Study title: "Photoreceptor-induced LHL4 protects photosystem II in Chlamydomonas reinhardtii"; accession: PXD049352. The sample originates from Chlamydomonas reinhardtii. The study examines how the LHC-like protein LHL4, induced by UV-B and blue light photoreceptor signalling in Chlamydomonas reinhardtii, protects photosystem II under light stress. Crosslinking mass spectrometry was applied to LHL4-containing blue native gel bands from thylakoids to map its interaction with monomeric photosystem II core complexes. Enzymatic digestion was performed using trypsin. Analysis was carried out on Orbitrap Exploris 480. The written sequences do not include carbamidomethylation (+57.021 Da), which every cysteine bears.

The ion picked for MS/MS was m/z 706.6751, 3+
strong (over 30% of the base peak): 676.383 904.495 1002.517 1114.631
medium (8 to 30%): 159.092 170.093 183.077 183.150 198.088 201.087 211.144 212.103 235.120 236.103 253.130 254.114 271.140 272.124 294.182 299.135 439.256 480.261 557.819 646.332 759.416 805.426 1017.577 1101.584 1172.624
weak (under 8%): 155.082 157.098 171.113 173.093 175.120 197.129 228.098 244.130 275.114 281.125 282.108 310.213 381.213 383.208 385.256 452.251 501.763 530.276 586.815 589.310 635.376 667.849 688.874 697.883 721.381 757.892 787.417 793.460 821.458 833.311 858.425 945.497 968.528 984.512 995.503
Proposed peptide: [Acetyl]-TGAMNSGDGIAVGWLGHASFK 0.85
PTMs: acetylation on the N-terminus; Calculated mass: 2117.0000 Da; Mass error: +1.6 ppm; Backbone bonds with an ion: 15 of 20; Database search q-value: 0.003; Protein match: Photosystem II CP47 reaction center protein (psbB, P37255); Species: Chlamydomonas reinhardtii; Order not shown by the fragments: T1-G2, N5-S6, G7-G9, F20-K21
Fragment ions: y2 = 294.182, y3 = 381.213, y4 = 452.251, y5 = 589.310, y6 = 646.332, y7 = 759.416, y8 = 945.497, y9 = 1002.517, y9(2+) = 501.763, y10 = 1101.584, y11 = 1172.624, y11(2+) = 586.815, y15(2+) = 757.892, y17(2+) = 858.425, b2 = 201.087, b3 = 272.124, b9 = 833.311, y9-18 = 984.512, b2-18 = 183.077, b3-18 = 254.114, a2 = 173.093, a3 = 244.130, Imm-W = 159.092